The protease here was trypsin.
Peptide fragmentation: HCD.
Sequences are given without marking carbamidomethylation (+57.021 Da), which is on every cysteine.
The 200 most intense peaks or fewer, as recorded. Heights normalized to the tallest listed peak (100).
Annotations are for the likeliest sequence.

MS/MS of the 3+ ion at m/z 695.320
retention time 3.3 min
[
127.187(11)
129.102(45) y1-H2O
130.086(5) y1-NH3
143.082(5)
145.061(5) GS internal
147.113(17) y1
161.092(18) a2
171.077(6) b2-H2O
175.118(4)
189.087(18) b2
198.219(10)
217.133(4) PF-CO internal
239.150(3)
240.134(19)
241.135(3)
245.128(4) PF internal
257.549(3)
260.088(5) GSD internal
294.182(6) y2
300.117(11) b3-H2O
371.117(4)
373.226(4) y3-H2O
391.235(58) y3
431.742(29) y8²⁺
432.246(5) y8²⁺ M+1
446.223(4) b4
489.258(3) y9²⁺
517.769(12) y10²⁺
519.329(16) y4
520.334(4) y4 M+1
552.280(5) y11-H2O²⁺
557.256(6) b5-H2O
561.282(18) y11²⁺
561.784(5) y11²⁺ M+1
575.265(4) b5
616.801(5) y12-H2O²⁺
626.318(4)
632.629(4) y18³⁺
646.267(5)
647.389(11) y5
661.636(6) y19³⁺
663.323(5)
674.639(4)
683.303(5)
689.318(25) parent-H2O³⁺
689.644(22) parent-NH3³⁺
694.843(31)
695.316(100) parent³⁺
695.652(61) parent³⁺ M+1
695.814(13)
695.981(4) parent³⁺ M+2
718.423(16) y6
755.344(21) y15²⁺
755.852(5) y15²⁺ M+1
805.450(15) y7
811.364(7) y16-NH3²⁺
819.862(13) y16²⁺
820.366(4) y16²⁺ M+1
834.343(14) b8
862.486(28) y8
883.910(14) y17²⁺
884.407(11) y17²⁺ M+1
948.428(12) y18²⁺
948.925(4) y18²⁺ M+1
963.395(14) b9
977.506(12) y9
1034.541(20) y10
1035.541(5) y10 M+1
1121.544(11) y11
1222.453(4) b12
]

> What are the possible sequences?
TSEKEGSDESGDGSAQKPFK
Chance of being right: 99%